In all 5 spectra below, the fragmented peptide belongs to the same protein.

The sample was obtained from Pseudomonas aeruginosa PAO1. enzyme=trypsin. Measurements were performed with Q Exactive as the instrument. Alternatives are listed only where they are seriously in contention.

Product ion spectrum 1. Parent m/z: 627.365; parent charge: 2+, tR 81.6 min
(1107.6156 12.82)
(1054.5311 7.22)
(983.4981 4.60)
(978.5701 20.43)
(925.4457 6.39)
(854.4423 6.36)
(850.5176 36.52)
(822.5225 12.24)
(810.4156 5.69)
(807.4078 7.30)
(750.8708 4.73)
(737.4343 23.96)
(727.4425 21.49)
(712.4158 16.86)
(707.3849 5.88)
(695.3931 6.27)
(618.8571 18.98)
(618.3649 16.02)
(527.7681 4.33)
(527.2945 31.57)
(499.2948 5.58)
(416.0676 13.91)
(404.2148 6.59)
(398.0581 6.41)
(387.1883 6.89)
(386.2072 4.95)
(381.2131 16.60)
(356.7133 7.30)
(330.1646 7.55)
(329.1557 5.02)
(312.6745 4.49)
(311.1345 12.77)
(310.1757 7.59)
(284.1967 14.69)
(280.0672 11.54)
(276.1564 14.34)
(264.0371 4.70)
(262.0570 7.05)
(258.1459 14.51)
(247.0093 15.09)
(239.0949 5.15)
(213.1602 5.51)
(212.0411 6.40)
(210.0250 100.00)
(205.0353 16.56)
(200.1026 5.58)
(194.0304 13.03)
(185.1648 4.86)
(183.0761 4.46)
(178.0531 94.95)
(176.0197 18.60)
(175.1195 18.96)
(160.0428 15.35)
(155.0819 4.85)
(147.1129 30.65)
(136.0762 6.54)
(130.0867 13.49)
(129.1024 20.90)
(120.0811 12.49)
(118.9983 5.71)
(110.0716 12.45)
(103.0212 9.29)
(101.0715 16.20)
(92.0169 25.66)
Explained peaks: 850.5176 (b8+); 527.2945 (b5+); 147.1129 (y1+); 737.4343 (b7+); 727.4425 (y6+); 129.1024 (y1-H2O+); 978.5701 (b9+); 618.8571 (precursor-NH3++); 101.0715 (imm Q); 618.3649 (precursor-H2O++); 258.1459 (y2-H2O+); 276.1564 (y2+); 130.0867 (y1-NH3+); 1107.6156 (b10+); 822.5225 (a8+); 387.1883 (y3-NH3+); 404.2148 (y3+); 499.2948 (y4-H2O+); 386.2072 (y3-H2O+); 312.6745 (b6++)
Likeliest peptide: RAEGIPLLQEK (prob. 0.99)

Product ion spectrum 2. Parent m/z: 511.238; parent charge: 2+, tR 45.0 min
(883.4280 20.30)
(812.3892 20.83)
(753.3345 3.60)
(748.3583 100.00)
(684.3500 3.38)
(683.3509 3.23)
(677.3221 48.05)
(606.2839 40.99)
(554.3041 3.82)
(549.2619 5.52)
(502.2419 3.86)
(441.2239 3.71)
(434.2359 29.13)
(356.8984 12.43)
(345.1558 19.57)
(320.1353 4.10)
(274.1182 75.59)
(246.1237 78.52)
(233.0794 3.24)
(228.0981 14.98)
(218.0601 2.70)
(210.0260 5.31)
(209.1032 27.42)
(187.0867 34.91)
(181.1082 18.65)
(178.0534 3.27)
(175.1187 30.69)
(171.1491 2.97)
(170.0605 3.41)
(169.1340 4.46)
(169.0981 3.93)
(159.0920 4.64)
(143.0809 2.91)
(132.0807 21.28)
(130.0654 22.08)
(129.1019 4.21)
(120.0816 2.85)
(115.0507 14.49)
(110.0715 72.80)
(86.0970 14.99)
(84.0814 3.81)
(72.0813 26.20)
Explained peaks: 748.3583 (y8+); 246.1237 (a2+); 274.1182 (b2+); 677.3221 (y7+); 606.2839 (y6+); 175.1187 (y1+); 434.2359 (y4+); 345.1558 (b3+); 549.2619 (y5+); 159.0920 (imm W); 143.0809 (int AA)
Likeliest peptide: SWAAGDATSR (prob. 0.99)
Apparently also in the isolation window: HAEELHER, 2+, precursor 510.75. Ions: 209.1032 (b2+); 441.2239 (y3+); 554.3041 (y4+); 683.3509 (y5+); 812.3892 (y6+); 883.4280 (y7+)

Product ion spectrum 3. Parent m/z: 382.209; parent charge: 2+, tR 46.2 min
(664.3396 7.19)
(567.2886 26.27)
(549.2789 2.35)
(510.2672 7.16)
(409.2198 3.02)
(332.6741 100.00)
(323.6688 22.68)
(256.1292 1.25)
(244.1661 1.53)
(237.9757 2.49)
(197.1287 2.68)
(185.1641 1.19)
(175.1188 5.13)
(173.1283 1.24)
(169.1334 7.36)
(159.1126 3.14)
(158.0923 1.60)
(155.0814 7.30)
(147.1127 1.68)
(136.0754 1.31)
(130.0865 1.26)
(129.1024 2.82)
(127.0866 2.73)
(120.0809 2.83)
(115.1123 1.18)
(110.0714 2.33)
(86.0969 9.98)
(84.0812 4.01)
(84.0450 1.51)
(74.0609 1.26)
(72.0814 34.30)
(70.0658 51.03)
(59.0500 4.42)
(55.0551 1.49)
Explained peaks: 332.6741 (y6++); 70.0658 (imm P); 72.0814 (imm V); 567.2886 (y5+); 323.6688 (y6-H2O++); 169.1334 (a2+); 155.0814 (int PG); 664.3396 (y6+); 510.2672 (y4+); 175.1188 (y1+); 409.2198 (y3+); 120.0809 (imm F); 127.0866 (int PG-CO); 197.1287 (b2+); 549.2789 (y5-H2O+); 158.0923 (y1-NH3+); 74.0609 (imm T); 256.1292 (int PGT)
Likeliest peptide: VPGTSFR (prob. 0.99)

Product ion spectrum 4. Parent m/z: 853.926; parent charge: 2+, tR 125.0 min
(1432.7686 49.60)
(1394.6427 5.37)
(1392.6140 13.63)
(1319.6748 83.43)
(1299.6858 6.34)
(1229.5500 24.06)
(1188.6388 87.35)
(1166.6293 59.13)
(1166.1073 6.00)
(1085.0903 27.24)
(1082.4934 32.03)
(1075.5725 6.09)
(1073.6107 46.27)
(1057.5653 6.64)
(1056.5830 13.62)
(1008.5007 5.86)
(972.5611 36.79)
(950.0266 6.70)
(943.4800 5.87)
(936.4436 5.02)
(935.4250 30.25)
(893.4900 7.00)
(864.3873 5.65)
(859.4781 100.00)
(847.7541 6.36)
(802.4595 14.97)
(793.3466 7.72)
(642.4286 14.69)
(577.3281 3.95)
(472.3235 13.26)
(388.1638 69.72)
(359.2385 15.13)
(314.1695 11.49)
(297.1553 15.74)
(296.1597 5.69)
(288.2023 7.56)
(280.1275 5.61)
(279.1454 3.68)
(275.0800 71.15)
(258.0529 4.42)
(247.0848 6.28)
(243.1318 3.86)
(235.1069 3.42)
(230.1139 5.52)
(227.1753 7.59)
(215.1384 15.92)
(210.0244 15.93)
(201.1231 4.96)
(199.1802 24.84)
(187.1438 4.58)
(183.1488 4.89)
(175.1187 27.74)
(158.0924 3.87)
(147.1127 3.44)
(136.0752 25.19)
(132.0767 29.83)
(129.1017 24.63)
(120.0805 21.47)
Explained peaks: 859.4781 (y8+); 1188.6388 (y11+); 1319.6748 (y12+); 275.0800 (b2+); 388.1638 (b3+); 1432.7686 (y13+); 1073.6107 (y10+); 972.5611 (y9+); 175.1187 (y1+); 199.1802 (int LL-CO); 215.1384 (int TL); 359.2385 (y3+); 802.4595 (y7+); 642.4286 (y6+); 1056.5830 (y10-NH3+); 472.3235 (y4+); 227.1753 (int LL); 288.2023 (y2+); 247.0848 (a2+); 187.1438 (int TL-CO); 258.0529 (b2-NH3+); 158.0924 (y1-NH3+)
Likeliest peptide: NC(cam)LMDTLGC(cam)GLLALR (prob. 0.99)

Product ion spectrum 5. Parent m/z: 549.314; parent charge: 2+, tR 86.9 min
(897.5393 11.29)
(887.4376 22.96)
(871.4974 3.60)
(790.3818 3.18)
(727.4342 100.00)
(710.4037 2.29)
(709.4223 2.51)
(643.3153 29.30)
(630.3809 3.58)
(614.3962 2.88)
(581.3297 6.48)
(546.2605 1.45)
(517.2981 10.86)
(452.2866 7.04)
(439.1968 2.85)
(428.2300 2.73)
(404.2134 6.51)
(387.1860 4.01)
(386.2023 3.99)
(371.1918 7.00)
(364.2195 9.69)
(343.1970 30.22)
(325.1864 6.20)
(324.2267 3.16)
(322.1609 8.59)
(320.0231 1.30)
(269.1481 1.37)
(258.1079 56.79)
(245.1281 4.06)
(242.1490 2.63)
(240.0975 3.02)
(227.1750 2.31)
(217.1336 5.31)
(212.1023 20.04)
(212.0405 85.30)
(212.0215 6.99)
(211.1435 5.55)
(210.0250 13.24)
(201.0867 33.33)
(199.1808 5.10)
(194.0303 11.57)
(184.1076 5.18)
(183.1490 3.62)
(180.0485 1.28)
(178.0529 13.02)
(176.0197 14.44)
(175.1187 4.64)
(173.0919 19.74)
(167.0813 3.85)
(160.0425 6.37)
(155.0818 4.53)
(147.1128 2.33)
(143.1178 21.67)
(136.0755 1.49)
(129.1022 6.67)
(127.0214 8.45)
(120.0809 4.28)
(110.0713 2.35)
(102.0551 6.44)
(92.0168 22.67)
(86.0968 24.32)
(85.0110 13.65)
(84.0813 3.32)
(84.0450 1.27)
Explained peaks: 727.4342 (y6+); 258.1079 (b3+); 201.0867 (b2+); 343.1970 (a4+); 86.0968 (imm L/I); 173.0919 (a2+); 897.5393 (y8+); 517.2981 (y4+); 364.2195 (y6++); 452.2866 (int PLLQ); 371.1918 (b4+); 129.1022 (y1-H2O+); 404.2134 (y3+); 581.3297 (b6+); 102.0551 (imm E); 211.1435 (int IP); 199.1808 (int LL-CO); 387.1860 (y3-NH3+); 386.2023 (y3-H2O+); 183.1490 (int IP-CO); 630.3809 (y5+); 84.0813 (imm K-NH3); 324.2267 (int IPL); 240.0975 (b3-H2O+); 242.1490 (int LQ); 709.4223 (y6-H2O+); 147.1128 (y1+); 227.1750 (int LL); 710.4037 (y6-NH3+); 84.0450 (imm E-H2O)
Likeliest peptide: AEGIPLLQEK (prob. 0.99)

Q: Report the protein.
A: 2-methylcitrate dehydratase (prpD, Q9I5E6).

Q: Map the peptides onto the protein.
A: NCLMDTLGCGLLALR (40-54), VPGTSFR (77-83), SWAAGDATSR (223-232), RAEGIPLLQEK (443-453), AEGIPLLQEK (444-453).

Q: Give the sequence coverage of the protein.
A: In residues: 43 of 494, or 9%.